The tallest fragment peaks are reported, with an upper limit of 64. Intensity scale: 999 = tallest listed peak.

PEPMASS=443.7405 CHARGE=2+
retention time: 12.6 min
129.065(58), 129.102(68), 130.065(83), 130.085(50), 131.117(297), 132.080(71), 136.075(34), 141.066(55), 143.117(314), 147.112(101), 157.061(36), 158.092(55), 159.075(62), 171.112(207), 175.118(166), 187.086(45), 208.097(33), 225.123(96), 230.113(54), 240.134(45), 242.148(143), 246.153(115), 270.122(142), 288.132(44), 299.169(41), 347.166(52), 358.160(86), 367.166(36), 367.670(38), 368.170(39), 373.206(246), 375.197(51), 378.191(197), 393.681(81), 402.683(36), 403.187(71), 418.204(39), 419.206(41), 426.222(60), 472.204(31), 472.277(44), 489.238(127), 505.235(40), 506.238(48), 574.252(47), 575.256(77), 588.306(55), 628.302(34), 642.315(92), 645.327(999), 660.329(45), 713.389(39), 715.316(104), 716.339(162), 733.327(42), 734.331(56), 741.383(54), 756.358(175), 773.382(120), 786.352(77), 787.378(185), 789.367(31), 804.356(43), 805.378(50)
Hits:
  LQGVNEAR, probability 99%
Monoisotopic mass: 885.4668 Da
Precursor error: -0.4 ppm
Cleavages seen: 7 of 7
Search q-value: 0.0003
Organism: Caenorhabditis elegans
Stretches of unproven order: none
Ion assignments: 175.118: y1 | 246.153: y2 | 375.197: y3 | 489.238: y4 | 588.306: y5 | 645.327: y6 | 773.382: y7 | 242.148: b2 | 299.169: b3 | 158.092: y1-17 | 628.302: y6-17 | 756.358: y7-17 | 378.191: y7-18^2 | 225.123: b2-17

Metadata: The sample originates from Caenorhabditis elegans. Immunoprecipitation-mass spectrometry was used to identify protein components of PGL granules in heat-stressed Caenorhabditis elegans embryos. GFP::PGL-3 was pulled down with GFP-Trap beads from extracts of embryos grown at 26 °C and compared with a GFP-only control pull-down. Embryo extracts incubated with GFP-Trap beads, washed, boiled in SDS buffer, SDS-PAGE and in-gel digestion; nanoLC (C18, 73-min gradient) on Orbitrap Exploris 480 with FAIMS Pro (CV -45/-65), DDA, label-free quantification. The sample: material: embryos; treatment: heat stress (26 °C); extract: GFP-Trap immunoprecipitation. Protein cleavage by trypsin. Measured on Orbitrap Exploris 480 (HCD).